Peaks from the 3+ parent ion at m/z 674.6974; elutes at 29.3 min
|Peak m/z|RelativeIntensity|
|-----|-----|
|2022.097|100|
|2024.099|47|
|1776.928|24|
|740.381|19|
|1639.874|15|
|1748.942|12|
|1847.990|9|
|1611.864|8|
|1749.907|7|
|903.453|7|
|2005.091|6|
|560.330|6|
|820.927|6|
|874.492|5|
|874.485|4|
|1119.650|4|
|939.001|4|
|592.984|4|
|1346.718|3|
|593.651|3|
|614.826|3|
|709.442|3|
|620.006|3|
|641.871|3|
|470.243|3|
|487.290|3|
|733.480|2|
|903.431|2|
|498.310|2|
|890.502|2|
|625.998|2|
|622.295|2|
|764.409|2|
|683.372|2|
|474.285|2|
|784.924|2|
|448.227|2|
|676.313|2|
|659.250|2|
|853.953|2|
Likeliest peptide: (+57.02)-RAETPAGYPC(+57.02)IRPIHVK
Estimated probability: 0.25
Other candidates: RAE(+57.02)TPAGYPC(+57.02)IRPIHVK, 0.10
Annotated peaks under the best match: precursor at 2022.097 | b15 at 1776.928 | b7 at 740.381 | b14 at 1639.874 | a14 at 1611.864 | y9(2+) at 560.330 | y9 at 1119.650 | y10(2+) at 641.871 | b8 at 903.431

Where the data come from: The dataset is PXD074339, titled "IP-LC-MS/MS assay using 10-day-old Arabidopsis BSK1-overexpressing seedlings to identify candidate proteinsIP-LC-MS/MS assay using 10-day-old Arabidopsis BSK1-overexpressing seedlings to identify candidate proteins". organism=Arabidopsis thaliana. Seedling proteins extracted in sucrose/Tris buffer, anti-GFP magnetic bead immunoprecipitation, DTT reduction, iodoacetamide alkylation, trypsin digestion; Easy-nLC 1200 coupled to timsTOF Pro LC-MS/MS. Experimental condition: material: seedlings; time: 10 days; extract: anti-GFP immunoprecipitation. Protease: trypsin. Instrument: timsTOF Pro (fragmentation by CID).